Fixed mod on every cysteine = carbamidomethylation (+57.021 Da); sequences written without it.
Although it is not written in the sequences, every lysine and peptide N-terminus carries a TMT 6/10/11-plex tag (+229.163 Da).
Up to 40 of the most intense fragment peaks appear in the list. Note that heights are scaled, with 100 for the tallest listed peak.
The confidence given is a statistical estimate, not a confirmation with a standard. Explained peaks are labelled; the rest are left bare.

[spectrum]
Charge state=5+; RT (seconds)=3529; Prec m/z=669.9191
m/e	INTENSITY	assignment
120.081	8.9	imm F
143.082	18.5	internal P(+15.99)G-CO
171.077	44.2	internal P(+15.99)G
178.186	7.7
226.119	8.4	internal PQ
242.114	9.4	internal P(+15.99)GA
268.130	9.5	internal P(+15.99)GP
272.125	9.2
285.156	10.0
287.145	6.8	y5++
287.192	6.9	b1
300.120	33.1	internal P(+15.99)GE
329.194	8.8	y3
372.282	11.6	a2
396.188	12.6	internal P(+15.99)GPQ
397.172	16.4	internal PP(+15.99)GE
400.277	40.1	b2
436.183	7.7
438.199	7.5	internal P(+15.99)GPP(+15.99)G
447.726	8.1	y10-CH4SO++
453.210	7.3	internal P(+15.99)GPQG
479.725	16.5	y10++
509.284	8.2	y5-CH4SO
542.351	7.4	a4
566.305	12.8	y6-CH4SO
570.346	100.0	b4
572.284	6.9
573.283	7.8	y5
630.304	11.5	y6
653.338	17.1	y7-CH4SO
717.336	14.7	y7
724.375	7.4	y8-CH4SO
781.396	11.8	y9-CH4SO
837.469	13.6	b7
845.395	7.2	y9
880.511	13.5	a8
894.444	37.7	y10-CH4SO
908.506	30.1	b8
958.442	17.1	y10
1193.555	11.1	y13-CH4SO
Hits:
  GLP(+15.99)GPP(+15.99)GAP(+15.99)GPQGFQGPP(+15.99)GEP(+15.99)GEP(+15.99)GASGPM(+15.99)GPR 30%
Measured neutral mass: 3344.559 Da

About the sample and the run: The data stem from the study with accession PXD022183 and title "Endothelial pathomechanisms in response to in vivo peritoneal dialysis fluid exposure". The sample material stems from Homo sapiens. Digestion was done with trypsin. The mass spectrometer used was Q Exactive, with HCD as the fragmentation method.